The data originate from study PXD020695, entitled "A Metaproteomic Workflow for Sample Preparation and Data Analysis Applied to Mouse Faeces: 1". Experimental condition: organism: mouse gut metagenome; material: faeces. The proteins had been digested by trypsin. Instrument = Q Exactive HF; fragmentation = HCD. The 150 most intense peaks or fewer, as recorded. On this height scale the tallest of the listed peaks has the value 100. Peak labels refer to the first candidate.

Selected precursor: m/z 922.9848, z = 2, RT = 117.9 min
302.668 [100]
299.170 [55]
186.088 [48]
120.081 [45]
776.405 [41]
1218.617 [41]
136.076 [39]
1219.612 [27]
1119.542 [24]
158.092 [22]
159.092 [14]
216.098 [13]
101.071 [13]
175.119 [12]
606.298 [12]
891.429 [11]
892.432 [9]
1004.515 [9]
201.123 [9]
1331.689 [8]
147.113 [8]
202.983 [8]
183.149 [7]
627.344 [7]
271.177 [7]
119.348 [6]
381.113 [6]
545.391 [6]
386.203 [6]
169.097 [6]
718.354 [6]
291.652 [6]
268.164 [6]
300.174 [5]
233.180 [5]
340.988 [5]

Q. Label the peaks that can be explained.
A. 175.119 -> y1; 606.298 -> y5; 776.405 -> y7; 891.429 -> y8; 1004.515 -> y9; 1119.542 -> y10; 1218.617 -> y11; 1331.689 -> y12; 186.088 -> b2; 299.170 -> b3; 386.203 -> b4; 627.344 -> b6; 158.092 -> a2; 271.177 -> a3; 201.123 -> LS internal; 216.098 -> SQ internal; 101.071 -> Imm-Q; 159.092 -> Imm-W; 300.174 -> b3 13C; 892.432 -> y8 13C; 1219.612 -> y11 13C

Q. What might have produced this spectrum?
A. NALSQIVDIDGIWSGTR, almost certain

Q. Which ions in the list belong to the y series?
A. y1, y5, y7, y8, y9, y10, y11 and y12.